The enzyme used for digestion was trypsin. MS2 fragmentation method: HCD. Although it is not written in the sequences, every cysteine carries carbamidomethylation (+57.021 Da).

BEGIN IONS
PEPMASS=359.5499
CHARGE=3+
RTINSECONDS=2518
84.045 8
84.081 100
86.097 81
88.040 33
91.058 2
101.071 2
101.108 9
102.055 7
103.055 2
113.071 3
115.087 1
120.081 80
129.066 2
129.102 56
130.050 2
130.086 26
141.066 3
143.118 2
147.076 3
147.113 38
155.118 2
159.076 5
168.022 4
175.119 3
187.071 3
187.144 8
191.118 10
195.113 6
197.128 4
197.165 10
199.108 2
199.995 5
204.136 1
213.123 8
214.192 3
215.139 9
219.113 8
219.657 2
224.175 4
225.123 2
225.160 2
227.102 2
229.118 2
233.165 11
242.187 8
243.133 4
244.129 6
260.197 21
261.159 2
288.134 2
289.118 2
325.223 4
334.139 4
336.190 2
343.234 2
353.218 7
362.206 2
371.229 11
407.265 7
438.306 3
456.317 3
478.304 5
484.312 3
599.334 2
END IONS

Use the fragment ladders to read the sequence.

The uncharged mass of the precursor at m/z 359.5499 (3+) is 1075.628 Da.

Reading from the C-terminal end, the y series starts at water plus a proton (19.018):
y1 147.113: +128.095 = K
y2 260.197: +113.084 = L/I
y3 407.265: +147.068 = F
y4 478.304: +71.039 = A
From the last y ion up to MH+: 598.33 = a stretch that the mass alone does not identify

Start at 1.007 (a proton) and follow the b series from the N-terminus:
b2 242.187: +241.180 = a gap (could be K + L/I, in either order)
b3 371.229: +129.042 = E
b4 484.312: +113.083 = L/I
b5 599.334: +115.022 = D

From these steps alone: [241.180 Da]ELDAFLK. L = Leu or Ile.

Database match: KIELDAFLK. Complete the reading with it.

The gap of 241.180 is KI, calculated 241.179.
The peptide's calculated mass is 1075.628 Da.

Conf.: confident, 99%
Peak assignments: {"147.113": "y1", "260.197": "y2", "407.265": "y3", "204.136": "y3 2+", "478.304": "y4", "242.187": "b2", "371.229": "b3", "484.312": "b4", "599.334": "b5", "129.102": "y1-H2O", "130.086": "y1-NH3", "224.175": "b2-H2O", "225.160": "b2-NH3", "353.218": "b3-H2O", "101.108": "a1", "214.192": "a2", "343.234": "a3", "456.317": "a4", "159.076": "int DA-CO", "187.071": "int DA", "191.118": "int AF-CO", "215.139": "int IE-CO", "219.113": "int AF", "225.123": "int IE-H2O", "229.118": "int LD", "233.165": "int FL-CO", "243.133": "int IE", "261.159": "int FL", "334.139": "int DAF", "84.045": "immonium E-H2O", "84.081": "immonium K-NH3", "86.097": "immonium L/I", "88.040": "immonium D", "102.055": "immonium E", "120.081": "immonium F"}